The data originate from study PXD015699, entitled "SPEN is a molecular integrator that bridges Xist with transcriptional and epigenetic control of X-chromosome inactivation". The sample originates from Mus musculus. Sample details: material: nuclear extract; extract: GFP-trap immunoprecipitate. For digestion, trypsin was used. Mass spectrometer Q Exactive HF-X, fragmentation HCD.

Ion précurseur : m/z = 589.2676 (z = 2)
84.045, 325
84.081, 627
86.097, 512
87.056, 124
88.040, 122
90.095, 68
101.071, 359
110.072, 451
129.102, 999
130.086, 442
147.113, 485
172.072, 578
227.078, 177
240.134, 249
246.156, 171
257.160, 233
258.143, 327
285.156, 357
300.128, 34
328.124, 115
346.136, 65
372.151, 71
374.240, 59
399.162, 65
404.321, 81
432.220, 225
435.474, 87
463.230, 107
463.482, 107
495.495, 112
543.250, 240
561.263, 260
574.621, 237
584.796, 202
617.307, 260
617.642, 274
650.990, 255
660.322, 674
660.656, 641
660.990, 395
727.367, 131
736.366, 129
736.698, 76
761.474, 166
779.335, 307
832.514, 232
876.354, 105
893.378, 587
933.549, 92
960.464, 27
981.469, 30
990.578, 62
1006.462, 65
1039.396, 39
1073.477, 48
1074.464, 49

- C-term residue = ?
  R = arginine.

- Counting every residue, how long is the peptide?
  11 residues.

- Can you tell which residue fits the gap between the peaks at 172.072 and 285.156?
  Gap: 113.084 | Match: leucine or isoleucine (L/I) | Residue mass: 113.084

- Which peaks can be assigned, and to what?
  84.045 imm(E-H2O)
86.097 imm(L/I)
87.056 a1+
172.072 b2+
246.156 y2+
257.160 a3+
285.156 b3+
432.220 y4+
543.250 y5-H2O+
561.263 y5+
779.335 y7+
876.354 y8-NH3+
893.378 y8+
1006.462 y9+

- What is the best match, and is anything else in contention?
  NGLNSMEGEAR (99%)

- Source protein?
  BTB/POZ domain-containing protein KCTD3 (Kctd3, Q8BFX3), residues 151 to 161.

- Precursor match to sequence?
  That is an error of +1.1 ppm, since the calculated m/z is 589.2669.

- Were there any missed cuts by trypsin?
  No missed cleavages.